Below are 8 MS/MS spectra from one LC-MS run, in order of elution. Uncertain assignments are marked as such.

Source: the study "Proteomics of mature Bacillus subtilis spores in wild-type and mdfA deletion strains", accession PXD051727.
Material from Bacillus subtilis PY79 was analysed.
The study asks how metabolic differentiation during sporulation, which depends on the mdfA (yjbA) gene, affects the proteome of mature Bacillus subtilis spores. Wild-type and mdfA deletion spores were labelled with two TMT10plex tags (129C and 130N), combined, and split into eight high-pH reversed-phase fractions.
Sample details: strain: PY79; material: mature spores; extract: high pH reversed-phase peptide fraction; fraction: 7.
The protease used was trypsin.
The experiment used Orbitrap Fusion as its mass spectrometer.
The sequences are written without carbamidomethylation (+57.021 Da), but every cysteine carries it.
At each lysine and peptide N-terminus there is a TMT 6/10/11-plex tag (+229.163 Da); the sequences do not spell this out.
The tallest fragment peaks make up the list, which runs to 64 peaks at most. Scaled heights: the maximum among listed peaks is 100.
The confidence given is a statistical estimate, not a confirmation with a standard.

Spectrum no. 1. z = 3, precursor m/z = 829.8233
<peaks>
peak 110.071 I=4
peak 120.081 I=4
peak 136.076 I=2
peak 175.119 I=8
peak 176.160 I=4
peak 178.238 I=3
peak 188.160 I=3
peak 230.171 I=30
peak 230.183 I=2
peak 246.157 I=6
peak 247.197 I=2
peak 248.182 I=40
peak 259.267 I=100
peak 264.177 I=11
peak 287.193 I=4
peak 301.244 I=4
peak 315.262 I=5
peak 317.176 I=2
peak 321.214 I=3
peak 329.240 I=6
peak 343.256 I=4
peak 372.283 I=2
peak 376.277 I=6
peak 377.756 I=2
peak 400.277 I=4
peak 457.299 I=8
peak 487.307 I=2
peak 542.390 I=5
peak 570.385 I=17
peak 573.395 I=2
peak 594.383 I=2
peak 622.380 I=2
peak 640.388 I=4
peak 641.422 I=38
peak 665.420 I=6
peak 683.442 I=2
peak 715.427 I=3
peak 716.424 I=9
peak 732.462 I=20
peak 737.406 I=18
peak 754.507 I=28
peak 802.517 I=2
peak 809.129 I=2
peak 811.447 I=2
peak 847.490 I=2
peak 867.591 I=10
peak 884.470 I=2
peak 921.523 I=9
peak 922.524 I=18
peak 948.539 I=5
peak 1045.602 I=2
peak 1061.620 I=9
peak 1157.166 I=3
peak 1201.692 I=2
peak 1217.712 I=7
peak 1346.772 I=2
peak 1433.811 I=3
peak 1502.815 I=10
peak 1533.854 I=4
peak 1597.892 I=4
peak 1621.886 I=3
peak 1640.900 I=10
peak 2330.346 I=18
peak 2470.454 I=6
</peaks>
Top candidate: GLGIAIISTSQGVLTDKEAR
P(correct): 0.99
Next best: n/a
Fragment annotation: 175.119: y1, 230.171: cleaved tag, 246.157: y2, 287.193: b1, 372.283: a2, 400.277: b2, 457.299: b3, 542.390: a4, 570.385: b4, 641.422: b5, 715.427: y4-17, 732.462: y4, 754.507: b6, 847.490: y5, 867.591: b7, 948.539: y6, 1061.620: y7, 1217.712: y9, 1533.854: y12

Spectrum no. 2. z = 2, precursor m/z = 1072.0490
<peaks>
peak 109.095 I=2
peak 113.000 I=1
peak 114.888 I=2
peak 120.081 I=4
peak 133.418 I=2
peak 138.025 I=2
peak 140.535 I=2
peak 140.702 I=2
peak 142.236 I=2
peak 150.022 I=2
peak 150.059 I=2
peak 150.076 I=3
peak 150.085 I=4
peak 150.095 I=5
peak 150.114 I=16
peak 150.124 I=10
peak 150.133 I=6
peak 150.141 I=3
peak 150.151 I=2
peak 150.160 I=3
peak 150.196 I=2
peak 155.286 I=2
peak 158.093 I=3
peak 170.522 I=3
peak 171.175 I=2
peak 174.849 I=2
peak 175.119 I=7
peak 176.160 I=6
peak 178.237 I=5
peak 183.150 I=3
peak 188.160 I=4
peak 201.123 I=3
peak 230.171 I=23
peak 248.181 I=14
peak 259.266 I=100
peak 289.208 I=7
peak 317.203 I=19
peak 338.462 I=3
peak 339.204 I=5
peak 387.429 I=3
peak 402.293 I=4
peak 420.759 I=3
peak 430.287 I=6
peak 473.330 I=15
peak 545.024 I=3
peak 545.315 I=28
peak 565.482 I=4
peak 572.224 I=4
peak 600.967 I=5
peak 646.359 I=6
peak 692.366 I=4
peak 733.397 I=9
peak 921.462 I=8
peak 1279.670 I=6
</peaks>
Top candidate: SIDTSMGFTPLAGVAMGTR with an M+2 precursor
P(correct): 0.75
Next best: n/a
Fragment annotation: 120.081: imm. F, 158.093: y1-17, 175.119: y1, 230.171: cleaved tag, 289.208: a1, 317.203: b1, 339.204: internal PLAG, 402.293: a2, 430.287: b2, 545.315: b3, 646.359: b4, 733.397: b5, 921.462: b7

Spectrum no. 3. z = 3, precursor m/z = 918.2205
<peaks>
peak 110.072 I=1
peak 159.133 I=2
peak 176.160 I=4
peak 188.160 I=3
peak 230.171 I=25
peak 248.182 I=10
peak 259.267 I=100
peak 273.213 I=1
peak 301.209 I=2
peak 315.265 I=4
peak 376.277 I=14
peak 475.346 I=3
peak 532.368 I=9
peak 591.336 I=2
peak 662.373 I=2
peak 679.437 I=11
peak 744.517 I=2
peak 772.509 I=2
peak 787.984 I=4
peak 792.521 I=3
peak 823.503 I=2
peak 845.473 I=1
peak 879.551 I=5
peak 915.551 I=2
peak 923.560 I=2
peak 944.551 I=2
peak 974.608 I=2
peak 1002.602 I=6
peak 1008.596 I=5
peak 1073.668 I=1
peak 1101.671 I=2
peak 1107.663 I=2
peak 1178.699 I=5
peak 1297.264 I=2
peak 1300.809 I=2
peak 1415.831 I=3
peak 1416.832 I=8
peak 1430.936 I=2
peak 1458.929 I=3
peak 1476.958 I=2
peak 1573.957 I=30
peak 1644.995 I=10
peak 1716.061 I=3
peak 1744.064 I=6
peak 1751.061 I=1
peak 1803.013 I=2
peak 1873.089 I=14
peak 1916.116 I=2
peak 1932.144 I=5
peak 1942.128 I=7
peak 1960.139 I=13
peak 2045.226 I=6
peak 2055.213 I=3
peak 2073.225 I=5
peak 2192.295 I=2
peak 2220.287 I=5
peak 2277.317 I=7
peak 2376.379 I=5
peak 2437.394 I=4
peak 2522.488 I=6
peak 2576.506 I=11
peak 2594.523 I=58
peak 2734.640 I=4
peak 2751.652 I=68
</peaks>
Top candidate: ANKTEVKDAVESIFGVK with an M+1 precursor
P(correct): 0.99
Next best: n/a
Fragment annotation: 230.171: cleaved tag, 273.213: a1, 301.209: b1, 376.277: y1, 475.346: y2, 532.368: y3, 679.437: y4, 744.517: a3, 772.509: b3, 792.521: y5, 879.551: y6, 974.608: a5, 1002.602: b5, 1008.596: y7, 1101.671: b6, 1107.663: y8, 1178.699: y9, 1430.936: a7, 1458.929: b7, 1573.957: b8, 1644.995: b9, 1716.061: a10, 1744.064: b10, 1932.144: a12, 1942.128: b12-18, 1960.139: b12, 2045.226: a13, 2055.213: b13-18, 2073.225: b13, 2192.295: a14, 2220.287: b14, 2277.317: b15, 2376.379: b16, 2751.652: precursor

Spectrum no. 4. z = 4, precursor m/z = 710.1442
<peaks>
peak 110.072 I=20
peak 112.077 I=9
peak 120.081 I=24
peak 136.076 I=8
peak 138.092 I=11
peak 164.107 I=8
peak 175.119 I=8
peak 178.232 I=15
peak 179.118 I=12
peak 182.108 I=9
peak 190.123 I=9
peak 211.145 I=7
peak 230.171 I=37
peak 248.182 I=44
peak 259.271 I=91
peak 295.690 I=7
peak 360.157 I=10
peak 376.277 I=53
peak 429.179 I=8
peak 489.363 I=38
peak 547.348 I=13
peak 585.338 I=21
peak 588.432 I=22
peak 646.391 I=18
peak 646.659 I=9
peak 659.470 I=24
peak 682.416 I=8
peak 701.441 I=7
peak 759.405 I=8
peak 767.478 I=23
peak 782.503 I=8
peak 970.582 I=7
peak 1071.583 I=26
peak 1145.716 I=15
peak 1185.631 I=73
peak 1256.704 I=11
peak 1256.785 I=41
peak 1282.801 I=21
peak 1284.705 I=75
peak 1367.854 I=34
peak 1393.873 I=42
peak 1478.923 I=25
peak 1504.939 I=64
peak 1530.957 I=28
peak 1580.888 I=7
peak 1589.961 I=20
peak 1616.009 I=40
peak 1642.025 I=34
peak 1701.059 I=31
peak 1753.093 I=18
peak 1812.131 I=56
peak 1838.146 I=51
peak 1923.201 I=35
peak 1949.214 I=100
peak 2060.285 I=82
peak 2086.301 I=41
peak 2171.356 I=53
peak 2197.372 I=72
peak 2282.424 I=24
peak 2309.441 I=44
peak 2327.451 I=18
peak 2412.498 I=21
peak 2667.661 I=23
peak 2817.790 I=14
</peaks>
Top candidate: AFHPIFENVPFNSVNSFAVLK with an M+2 precursor
P(correct): 0.40
Next best: AFHPIFENVPFN(+0.98)SVNSFAVLK with an M+1 precursor 0.25; AFHPIFENVPFNSVN(+0.98)SFAVLK with an M+1 precursor 0.25
Fragment annotation (top candidate): 110.072: imm. H, 120.081: imm. F, 230.171: cleaved tag, 376.277: y1, 489.363: y2, 585.338: b3, 588.432: y3, 659.470: y4, 1071.583: b7, 1185.631: b8, 1256.704: a9, 1284.705: b9

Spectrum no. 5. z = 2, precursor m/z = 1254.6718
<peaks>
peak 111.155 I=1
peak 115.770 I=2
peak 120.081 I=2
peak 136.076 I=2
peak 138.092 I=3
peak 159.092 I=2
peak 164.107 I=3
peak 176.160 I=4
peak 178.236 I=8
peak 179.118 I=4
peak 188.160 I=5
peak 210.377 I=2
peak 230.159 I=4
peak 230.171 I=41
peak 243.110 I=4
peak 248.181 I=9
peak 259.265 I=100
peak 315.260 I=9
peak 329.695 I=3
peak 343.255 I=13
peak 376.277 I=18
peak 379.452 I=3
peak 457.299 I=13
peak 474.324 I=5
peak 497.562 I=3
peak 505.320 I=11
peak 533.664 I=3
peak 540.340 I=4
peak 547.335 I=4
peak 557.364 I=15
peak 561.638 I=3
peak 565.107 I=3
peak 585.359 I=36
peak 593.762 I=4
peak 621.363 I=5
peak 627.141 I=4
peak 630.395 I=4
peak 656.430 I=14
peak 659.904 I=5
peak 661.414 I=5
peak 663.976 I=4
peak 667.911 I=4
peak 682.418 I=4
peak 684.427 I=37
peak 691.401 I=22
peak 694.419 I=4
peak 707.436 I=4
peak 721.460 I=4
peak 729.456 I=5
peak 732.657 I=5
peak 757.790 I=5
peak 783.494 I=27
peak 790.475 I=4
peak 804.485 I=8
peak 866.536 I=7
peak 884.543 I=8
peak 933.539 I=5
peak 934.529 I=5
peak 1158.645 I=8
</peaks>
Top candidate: INQVVTWSQAAM(+15.99)EIWEK with an M+1 precursor
P(correct): 0.90
Next best: INQVVTW(+15.99)SQAAMEIWEK with an M+1 precursor 0.10
Fragment annotation (top candidate): 159.092: imm. W, 230.171: cleaved tag, 243.110: internal NQ, 315.260: a1, 343.255: b1, 376.277: y1, 457.299: b2, 505.320: y2, 557.364: a3, 585.359: b3, 656.430: a4, 684.427: b4, 691.401: y3, 783.494: b5, 804.485: y4, 866.536: b6-18, 884.543: b6, 1158.645: y8-64

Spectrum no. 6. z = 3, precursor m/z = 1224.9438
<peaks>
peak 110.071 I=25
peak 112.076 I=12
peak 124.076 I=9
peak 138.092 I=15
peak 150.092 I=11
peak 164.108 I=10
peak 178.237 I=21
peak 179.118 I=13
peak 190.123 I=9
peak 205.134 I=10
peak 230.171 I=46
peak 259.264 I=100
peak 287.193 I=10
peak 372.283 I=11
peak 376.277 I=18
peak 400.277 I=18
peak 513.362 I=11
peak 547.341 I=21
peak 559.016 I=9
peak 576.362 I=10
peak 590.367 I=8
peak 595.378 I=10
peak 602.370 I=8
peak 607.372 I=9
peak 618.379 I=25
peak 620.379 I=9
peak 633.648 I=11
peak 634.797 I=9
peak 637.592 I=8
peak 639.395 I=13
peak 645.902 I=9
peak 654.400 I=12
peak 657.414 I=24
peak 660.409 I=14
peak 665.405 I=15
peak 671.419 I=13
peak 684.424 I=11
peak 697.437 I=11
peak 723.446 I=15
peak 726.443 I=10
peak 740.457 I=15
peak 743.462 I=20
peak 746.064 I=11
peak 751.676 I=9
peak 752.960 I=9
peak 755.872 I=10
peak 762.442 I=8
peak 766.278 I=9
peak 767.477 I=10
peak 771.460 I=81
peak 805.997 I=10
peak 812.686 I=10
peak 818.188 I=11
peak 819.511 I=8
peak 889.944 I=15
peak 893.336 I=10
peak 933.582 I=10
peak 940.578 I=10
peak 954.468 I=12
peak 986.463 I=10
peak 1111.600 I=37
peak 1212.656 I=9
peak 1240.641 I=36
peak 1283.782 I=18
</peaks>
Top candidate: GILSGNPQDEPMHYGEVFGLWSYVM(+15.99)AGNK with an M+2 precursor
P(correct): 0.60
Next best: GILSGNPQDEPM(+15.99)HYGEVFGLWSYVMAGNK with an M+2 precursor 0.20; GILSGNPQDEPMHYGEVFGLW(+15.99)SYVMAGNK with an M+2 precursor 0.05
Fragment annotation (top candidate): 110.071: imm. H, 230.171: cleaved tag, 287.193: b1, 372.283: a2, 376.277: y1, 400.277: b2, 513.362: b3, 547.341: y3, 618.379: y4, 657.414: b5, 743.462: a6, 771.460: b6, 1111.600: b9, 1240.641: b10

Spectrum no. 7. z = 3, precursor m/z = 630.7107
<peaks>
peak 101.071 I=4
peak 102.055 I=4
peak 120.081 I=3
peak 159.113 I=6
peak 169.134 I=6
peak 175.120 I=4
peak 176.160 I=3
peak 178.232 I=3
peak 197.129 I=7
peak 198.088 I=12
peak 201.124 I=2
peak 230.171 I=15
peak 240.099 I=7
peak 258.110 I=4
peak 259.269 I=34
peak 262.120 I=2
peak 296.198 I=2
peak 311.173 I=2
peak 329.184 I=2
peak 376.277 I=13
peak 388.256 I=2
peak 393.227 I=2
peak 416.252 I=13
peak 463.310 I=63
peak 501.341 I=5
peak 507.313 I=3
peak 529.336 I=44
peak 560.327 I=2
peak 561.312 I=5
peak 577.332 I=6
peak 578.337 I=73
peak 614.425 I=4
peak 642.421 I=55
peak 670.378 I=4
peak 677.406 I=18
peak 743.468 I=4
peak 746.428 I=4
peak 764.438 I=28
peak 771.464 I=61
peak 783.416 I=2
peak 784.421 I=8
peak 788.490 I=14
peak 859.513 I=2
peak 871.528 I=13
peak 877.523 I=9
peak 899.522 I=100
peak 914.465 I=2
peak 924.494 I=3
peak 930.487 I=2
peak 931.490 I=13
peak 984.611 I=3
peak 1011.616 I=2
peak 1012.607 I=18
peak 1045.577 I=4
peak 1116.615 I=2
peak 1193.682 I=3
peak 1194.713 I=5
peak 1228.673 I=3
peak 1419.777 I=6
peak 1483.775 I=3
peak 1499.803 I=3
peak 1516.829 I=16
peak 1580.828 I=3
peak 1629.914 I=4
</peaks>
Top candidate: WLIEQILSVN(+0.98)SK with an M+1 precursor
P(correct): 0.90
Next best: n/a
Fragment annotation: 101.071: imm. Q, 102.055: imm. E, 201.124: internal LS, 230.171: cleaved tag, 240.099: internal EQ-18, 258.110: internal EQ, 376.277: y1, 388.256: a1, 416.252: b1, 463.310: y2, 501.341: a2, 529.336: b2, 560.327: y3-18, 561.312: y3-17, 578.337: y3, 614.425: a3, 642.421: b3, 677.406: y4, 743.468: a4, 746.428: y5-18, 764.438: y5, 771.464: b4, 859.513: y6-18, 871.528: a5, 877.523: y6, 899.522: b5, 984.611: a6, 1012.607: b6, 1194.713: b8-18

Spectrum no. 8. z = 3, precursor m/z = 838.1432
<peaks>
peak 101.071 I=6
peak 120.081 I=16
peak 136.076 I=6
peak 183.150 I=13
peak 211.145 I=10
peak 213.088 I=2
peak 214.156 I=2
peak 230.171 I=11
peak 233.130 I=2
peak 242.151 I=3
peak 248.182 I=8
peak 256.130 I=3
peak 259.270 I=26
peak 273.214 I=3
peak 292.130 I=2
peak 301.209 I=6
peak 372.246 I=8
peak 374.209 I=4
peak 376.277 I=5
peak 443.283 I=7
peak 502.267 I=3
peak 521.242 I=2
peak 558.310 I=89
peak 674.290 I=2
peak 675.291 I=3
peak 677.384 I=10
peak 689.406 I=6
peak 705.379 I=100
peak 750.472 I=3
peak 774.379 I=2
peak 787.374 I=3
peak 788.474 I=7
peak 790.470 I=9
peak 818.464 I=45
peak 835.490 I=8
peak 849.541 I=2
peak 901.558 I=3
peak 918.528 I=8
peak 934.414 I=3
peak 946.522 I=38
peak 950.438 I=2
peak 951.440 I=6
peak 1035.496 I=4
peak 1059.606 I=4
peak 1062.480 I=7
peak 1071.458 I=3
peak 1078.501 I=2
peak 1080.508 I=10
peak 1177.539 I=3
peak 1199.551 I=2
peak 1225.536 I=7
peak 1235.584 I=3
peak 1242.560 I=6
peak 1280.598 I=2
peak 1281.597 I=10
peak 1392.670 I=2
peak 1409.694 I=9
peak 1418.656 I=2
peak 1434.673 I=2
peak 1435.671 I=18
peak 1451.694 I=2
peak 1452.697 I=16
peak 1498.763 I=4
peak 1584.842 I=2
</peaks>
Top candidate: TTTVGVIIPDISSIFYSELAR with an M+1 precursor
P(correct): 0.25
Next best: n/a
Fragment annotation: 120.081: imm. F, 136.076: imm. Y, 230.171: cleaved tag, 689.406: b5, 788.474: b6, 901.558: b7